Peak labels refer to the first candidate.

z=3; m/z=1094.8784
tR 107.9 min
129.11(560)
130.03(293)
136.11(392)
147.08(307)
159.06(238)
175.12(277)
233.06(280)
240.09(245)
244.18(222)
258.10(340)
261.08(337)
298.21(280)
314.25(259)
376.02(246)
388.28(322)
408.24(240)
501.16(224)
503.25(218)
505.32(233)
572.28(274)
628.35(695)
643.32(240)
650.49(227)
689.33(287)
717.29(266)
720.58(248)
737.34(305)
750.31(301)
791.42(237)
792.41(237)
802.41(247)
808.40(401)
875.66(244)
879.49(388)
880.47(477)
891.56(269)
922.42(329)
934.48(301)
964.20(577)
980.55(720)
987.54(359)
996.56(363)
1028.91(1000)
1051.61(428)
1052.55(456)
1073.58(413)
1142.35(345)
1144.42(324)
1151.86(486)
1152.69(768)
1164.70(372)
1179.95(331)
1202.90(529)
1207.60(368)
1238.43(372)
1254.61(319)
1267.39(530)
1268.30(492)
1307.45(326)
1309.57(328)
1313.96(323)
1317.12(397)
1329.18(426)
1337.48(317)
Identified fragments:
- 147.08: y1
- 388.28: y3
- 503.25: y4
- 717.29: y6
- 880.47: y7
- 1254.61: y10
- 1202.90: y20^2
- 802.41: y20^3
- 1267.39: y21^2
- 1317.12: y22^2
- 1052.55: y26^3
- 244.18: b2
- 750.31: b6
- 376.02: b6^2
- 879.49: b7
- 980.55: b8
- 129.11: y1-H2O
- 136.11: imm Y
Assignment: KDPYFVETPYGFQLDLDFVKYVDDIQK
Probability correct: 90%
Other possibilities: none found
Modifications: none
Molecular formula: C156H224N32O46
Share of listed intensity explained: 30%
Protein: KN motif and ankyrin repeat domains 1 (Kank1, E9Q238)
Position in protein: 28-54
Observed mass: 3281.613 Da
Order taken from the database: P3-F5, P9-D17, F18-K20, V22-D23, I25-Q26

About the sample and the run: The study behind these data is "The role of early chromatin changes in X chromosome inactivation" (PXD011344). The biological material was derived from Mus musculus. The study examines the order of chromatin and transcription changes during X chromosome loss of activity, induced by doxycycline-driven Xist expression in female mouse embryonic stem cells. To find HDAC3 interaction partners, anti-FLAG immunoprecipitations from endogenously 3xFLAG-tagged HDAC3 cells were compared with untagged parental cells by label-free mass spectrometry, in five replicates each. Recorded for this sample: strain: TX1072 female embryonic stem cell line or derived clone; material: embryonic stem cell nuclear extract; extract: anti-FLAG immunoprecipitation, on-bead digest. The proteins were cleaved with trypsin. Instrument used: Orbitrap Fusion. Fragmentation used: HCD. The fragment scans are low resolution (about ±0.5 m/z).